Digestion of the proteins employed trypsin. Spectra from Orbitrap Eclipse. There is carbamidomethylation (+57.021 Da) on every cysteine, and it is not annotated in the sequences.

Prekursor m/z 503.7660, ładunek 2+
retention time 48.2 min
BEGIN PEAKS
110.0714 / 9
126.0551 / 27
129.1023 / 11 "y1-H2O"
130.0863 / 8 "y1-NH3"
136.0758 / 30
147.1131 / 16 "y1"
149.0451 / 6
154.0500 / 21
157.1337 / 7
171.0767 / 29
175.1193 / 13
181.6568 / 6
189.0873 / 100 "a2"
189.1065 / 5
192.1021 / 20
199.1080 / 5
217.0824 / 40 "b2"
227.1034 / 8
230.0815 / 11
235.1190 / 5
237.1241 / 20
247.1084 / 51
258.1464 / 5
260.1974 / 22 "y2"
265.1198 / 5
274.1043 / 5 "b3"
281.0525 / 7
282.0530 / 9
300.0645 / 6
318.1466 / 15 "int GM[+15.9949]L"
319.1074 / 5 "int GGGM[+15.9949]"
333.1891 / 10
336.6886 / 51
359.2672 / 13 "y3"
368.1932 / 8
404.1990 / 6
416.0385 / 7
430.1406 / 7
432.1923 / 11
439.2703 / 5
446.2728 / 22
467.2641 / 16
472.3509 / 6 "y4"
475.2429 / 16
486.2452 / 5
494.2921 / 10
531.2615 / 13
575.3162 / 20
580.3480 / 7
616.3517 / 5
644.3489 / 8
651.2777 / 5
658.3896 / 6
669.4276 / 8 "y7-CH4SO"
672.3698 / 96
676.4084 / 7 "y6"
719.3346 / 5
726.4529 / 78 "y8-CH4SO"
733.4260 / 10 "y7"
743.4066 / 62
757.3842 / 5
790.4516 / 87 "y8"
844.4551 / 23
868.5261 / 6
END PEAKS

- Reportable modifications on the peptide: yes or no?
  Yes, report oxidation on M6.

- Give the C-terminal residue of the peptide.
  K, that is, lysine.

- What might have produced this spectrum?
  SEGGGM[+15.9949]LVLK
Confidence: secure, 99%
Probable second peptide in the scan: YTAPEISAR, 2+, precursor 504.26. Ions: y1 = 175.1193 | b2 = 265.1198 | y3 = 333.1891 | y4 = 446.2728 | y5 = 575.3162 | y6 = 672.3698 | y7 = 743.4066 | y8 = 844.4551